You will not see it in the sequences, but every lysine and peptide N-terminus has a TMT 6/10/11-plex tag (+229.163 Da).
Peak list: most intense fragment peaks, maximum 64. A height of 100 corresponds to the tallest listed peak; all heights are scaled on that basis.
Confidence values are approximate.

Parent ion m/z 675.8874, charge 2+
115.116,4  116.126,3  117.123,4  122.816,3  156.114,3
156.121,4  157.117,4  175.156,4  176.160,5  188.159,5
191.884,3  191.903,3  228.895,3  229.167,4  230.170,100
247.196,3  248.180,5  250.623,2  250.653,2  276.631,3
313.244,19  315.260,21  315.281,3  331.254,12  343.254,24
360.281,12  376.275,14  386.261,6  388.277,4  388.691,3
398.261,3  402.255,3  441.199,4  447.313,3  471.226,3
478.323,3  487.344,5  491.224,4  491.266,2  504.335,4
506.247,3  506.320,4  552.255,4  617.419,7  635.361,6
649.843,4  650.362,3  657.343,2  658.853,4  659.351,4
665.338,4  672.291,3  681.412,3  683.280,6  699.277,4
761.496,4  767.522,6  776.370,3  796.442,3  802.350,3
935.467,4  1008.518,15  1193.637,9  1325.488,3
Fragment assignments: intact tag 230.170, b(1) 343.254, a(1) 315.260, y(7) 1008.518, y(1) 376.275, y(2)-NH3 506.320, y(4) 681.412, y(5) 796.442
Assignment: IPDDASFK
Match confidence: 0.99
Chemical formula: C56[13C]8H101N11[15N]2O18
Calculated mass: 1349.7597 Da
Precursor error: +0.4 ppm
Bonds covered: 4 of 7
Species: Lacticaseibacillus rhamnosus
Precursor neutral mass: 1349.760 Da

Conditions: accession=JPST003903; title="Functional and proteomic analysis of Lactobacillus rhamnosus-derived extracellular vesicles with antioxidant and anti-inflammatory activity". Species of origin: Lacticaseibacillus rhamnosus. Proteolysis was carried out with trypsin. Dissociation method: HCD.